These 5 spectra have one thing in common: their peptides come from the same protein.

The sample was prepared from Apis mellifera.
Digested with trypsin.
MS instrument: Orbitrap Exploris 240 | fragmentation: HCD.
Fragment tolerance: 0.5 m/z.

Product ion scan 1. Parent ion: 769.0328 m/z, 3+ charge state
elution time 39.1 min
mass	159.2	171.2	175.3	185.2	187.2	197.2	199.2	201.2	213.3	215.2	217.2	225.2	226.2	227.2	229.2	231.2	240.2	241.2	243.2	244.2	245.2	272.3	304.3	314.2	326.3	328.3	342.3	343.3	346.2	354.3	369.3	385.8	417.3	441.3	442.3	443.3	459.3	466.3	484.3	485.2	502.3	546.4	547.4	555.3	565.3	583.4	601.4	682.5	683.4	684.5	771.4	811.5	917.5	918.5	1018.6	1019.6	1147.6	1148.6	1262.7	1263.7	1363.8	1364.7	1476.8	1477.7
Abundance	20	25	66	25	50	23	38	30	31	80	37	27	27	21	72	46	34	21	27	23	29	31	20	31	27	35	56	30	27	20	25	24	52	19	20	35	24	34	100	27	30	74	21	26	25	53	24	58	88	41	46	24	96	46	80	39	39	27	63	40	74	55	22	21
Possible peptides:
1) EEKDVVELTDETFSHELER (confident)
Peak assignments: y1 175.3 | y2 304.3 | y3 417.3 | y4 546.4 | y5 683.4 | y5^2 342.3 | y6^2 385.8 | y7 917.5 | y7^2 459.3 | y8 1018.6 | y9 1147.6 | y10 1262.7 | y11 1363.8 | y12 1476.8 | b4 502.3 | b5 601.4 | y9-18^2 565.3 | b3-18 369.3 | b4-18 484.3 | b5-18 583.4 | b7-18 811.5 | a2 231.2 | y11^2 or b6-18 682.5 | y4 iso1 547.4 | y5 iso1 684.5 | y7 iso1 918.5 | y8 iso1 1019.6 | y9 iso1 1148.6 | y10 iso1 1263.7 | y11 iso1 1364.7 | y12 iso1 1477.7

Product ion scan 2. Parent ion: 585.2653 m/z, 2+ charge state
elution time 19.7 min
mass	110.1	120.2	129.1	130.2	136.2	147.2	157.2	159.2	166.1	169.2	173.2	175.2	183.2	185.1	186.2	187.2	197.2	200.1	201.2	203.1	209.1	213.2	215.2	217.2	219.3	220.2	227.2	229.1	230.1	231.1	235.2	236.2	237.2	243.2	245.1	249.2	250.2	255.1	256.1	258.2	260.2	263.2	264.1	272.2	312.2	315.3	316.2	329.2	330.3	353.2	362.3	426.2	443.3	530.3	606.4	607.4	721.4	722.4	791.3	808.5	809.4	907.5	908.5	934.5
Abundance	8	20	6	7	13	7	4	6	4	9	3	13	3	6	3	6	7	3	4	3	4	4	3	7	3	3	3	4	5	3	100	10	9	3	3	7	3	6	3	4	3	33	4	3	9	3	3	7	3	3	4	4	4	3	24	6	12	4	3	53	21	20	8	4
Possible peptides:
1) DFVSDYNGPR (confident)
Peak assignments: y1 175.2 | y2 272.2 | y3 329.2 | y4 443.3 | y5 606.4 | y6 721.4 | y7 808.5 | y8 907.5 | b2 263.2 | b3 362.3 | y1-18 157.2 | y3-17 312.2 | y4-17 426.2 | b2-18 245.1 | a2 235.2 | immonium F 120.2 | immonium Y 136.2 | y5 iso1 607.4 | y6 iso1 722.4 | y7 iso1 809.4 | y8 iso1 908.5

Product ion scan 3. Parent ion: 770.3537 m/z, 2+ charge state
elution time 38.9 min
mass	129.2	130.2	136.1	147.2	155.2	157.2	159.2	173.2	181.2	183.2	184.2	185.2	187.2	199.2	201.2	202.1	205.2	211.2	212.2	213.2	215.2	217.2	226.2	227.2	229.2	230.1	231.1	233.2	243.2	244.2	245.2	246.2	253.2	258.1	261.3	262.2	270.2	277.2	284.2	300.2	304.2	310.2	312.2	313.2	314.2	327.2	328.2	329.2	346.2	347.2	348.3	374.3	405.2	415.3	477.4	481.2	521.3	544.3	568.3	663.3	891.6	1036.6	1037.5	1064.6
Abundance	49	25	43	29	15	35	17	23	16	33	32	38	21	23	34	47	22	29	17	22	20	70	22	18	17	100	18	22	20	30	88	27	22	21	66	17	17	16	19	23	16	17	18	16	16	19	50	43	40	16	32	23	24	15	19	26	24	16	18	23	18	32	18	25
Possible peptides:
1) DETMGDIQEFINK (confident)
Peak assignments: y1 147.2 | y2 261.3 | y3 374.3 | y4 521.3 | y7 891.6 | b2 245.2 | b3 346.2 | b4 477.4 | y1-18 129.2 | y2-18 243.2 | y2-17 244.2 | b3-18 328.2 | a2 217.2

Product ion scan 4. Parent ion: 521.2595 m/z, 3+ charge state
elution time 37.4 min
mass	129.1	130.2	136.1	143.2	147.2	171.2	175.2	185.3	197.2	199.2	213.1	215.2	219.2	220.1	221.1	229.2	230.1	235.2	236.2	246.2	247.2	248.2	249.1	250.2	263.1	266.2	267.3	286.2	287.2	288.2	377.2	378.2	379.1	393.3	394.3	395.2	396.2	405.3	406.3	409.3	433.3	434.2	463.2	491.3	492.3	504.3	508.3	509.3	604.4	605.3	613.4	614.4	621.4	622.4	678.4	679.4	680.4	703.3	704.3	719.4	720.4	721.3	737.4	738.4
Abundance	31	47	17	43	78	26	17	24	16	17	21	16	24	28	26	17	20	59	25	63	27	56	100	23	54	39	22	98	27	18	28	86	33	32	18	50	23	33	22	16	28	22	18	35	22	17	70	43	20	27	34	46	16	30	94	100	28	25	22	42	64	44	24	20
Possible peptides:
1) QHELNDFGIDFVK (confident)
Peak assignments: y1 147.2 | y2 246.2 | y3 393.3 | y3^2 197.2 | y5 621.4 | y6 678.4 | b2 266.2 | b3 395.2 | b5 622.4 | b6 737.4 | y1-18 129.1 | y2-17 229.2 | b2-18 248.2 | b3-18 377.2 | b5-17 605.3 | b4-17 or y4-17 491.3 | y4 or b4 508.3 | y5-17 or b5-18 604.4

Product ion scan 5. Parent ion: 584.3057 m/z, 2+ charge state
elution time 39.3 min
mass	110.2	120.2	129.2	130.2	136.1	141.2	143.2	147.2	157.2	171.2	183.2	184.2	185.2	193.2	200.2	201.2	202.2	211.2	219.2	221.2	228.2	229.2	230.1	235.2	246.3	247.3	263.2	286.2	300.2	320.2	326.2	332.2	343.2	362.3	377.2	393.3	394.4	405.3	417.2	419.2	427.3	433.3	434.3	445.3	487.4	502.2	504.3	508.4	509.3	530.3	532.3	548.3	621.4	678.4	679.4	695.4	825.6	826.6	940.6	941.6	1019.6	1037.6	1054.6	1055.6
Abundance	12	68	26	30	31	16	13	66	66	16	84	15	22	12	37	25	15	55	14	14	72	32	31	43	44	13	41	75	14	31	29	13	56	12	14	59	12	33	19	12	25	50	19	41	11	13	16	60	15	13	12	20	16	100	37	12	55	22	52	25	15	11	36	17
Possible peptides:
1) LNDFGIDFVK (confident)
Peak assignments: y1 147.2 | y2 246.3 | y3 393.3 | y4 508.4 | y5 621.4 | y6 678.4 | y7 825.6 | y8 940.6 | y9 1054.6 | b2 228.2 | b3 343.2 | y1-18 129.2 | y1-17 130.2 | y9-17 1037.6 | b2-17 211.2 | b3-17 326.2 | b5-17 530.3 | a2 200.2 | immonium F 120.2 | y3 iso1 394.4 | y4 iso1 509.3 | y6 iso1 679.4 | y7 iso1 826.6 | y8 iso1 941.6 | y9 iso1 1055.6

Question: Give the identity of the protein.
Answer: Protein disulfide-isomerase (LOC409911, A0A7M7TFL1).

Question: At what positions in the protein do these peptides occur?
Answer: EEKDVVELTDETFSHELER (19-37), DFVSDYNGPR (107-116), DETMGDIQEFINK (219-231), QHELNDFGIDFVK (296-308), LNDFGIDFVK (299-308).

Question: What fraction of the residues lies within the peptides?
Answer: Of the 490 residues in the protein, the peptides cover 55, or 11%.